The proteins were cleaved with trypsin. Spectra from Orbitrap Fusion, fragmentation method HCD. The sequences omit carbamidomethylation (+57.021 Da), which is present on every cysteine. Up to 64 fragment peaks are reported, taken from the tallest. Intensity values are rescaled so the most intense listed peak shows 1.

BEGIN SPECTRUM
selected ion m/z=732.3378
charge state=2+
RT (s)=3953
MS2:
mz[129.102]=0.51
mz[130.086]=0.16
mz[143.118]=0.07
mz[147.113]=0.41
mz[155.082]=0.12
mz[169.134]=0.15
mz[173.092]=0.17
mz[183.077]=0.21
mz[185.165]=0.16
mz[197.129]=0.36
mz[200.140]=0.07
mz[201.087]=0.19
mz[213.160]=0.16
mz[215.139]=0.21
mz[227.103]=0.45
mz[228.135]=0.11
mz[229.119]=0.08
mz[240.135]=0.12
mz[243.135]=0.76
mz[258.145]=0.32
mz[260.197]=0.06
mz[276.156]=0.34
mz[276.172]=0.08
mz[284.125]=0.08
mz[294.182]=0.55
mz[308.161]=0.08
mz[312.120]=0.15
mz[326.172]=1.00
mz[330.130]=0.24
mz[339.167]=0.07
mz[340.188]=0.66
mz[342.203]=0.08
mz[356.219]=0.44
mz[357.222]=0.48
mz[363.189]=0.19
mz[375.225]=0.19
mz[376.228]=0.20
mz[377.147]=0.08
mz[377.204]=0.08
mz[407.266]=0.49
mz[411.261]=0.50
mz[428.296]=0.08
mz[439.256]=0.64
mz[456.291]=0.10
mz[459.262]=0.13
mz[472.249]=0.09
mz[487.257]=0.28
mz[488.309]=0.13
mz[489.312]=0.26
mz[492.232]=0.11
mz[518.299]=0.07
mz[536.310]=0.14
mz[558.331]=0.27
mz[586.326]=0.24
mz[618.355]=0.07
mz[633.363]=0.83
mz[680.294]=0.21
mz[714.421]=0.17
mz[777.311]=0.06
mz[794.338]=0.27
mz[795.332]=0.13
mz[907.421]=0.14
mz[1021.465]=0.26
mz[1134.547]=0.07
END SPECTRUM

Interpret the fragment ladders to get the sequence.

Given a precursor m/z of 732.3378 and a charge of 2+, the neutral mass equals 1462.661 Da.

The y-ion series, read from the C-terminus, with a start of 19.018 (water plus a proton):
y1 147.113: +128.095 = K
y2 276.156: +129.043 = E
y3 363.189: +87.033 = S
y4 492.232: +129.043 = E
y6 680.294: +188.062 = a gap that may be G + M, or S + T (this step gives no order)
y7 794.338: +114.044 = N
y8 907.421: +113.083 = L/I
y9 1021.465: +114.044 = N
y10 1134.547: +113.082 = L/I
The gap from the last y ion to the whole peptide (MH+) is 329.12, which corresponds to a stretch of undetermined residues

The b series is read from the N-terminus and starts from a proton (1.007):
b2 201.087: +200.080 = a gap that may be A + E (this step gives no order)
b3 330.130: +129.043 = E

Together the steps give {200.080}ELNLN{188.062}ESEK, with each open stretch written as its mass. Read L as L or I.

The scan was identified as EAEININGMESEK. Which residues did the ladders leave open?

The gap of 200.080 is EA, calculated 200.080.
The gap of 188.062 is GM, calculated 188.062.
Calculated mass 1462.661 Da; observed 1462.661 Da.

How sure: 0.99
Fragment annotation:
129.102: y1-18
130.086: y1-17
147.113: y1
173.092: a2
183.077: b2-18
201.087: b2
258.145: y2-18
276.156: y2
312.120: b3-18
330.130: b3
363.189: y3
492.232: y4
680.294: y6
777.311: y7-17
794.338: y7
907.421: y8
1021.465: y9
1134.547: y10